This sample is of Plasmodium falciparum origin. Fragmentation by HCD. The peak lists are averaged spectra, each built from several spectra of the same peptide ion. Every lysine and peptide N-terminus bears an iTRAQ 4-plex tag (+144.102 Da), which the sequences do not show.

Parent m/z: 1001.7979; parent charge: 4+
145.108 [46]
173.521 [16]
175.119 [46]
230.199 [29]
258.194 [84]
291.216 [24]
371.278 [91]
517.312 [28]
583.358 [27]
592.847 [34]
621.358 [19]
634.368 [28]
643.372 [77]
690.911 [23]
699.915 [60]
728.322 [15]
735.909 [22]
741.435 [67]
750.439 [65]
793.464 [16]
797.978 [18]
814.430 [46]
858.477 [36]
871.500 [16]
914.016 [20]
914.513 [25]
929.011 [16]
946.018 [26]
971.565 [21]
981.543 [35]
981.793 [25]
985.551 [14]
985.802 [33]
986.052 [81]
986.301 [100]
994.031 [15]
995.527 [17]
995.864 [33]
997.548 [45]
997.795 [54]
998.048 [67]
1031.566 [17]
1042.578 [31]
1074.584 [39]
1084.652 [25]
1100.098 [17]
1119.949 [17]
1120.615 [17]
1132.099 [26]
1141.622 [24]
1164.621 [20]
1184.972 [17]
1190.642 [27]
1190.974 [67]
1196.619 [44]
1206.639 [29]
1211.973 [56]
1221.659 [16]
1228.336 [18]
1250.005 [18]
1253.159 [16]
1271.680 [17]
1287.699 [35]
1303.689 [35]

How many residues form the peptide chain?
The peptide has 33 residues.

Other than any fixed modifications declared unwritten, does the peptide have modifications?
Yes. Present: oxidation on M19.

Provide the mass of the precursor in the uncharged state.
First m/z − 1.00728, then × 4: 4003.162 Da.

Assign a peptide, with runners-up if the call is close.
{"IIPDKTNNTLTIEDSGIGM[Oxidation]TKNDLINNLGTIAR": "very high, 99%"}

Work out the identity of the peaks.
whole tag	145.108
y1	175.119
a1	230.199
b1	258.194
b2	371.278
y5	517.312
b4	583.358
b8²⁺	592.847
b9-H2O²⁺	634.368
b9²⁺	643.372
b10-H2O²⁺	690.911
b10²⁺	699.915
b11-H2O²⁺	741.435
b11²⁺	750.439
y13²⁺	793.464
b12-H2O²⁺	797.978
internal PDKTNN	814.430
y8	858.477
b13²⁺	871.500
y16-CH4SO²⁺	914.016
y16-CH4SO²⁺ M+1	914.513
b14²⁺	929.011
y16²⁺	946.018
y9	971.565
precursor-CH4SO⁴⁺	985.802
precursor-CH4SO⁴⁺ M+1	986.052
precursor-CH4SO⁴⁺ M+2	986.301
precursor-NH3⁴⁺	997.548
precursor-NH3⁴⁺ M+1	997.795
precursor-NH3⁴⁺ M+2	998.048
y19-CH4SO²⁺	1042.578
y19²⁺	1074.584
y10	1084.652
y20-CH4SO²⁺	1100.098
y20²⁺	1132.099
y21-CH4SO²⁺	1164.621
y21²⁺	1196.619
y31³⁺	1211.973
y22²⁺	1253.159
y23-CH4SO²⁺	1271.680
y23²⁺	1303.689

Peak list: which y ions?
y1, y5, y8, y9, y10, y13, y16, y19, y20, y21, y22, y23 and y31.

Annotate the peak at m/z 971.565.
It is y9 at m/z 971.565: the last 9 residues (INNLGTIAR), charge 1+.

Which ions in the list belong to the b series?
b1, b2, b4, b8, b9, b10, b11, b13 and b14.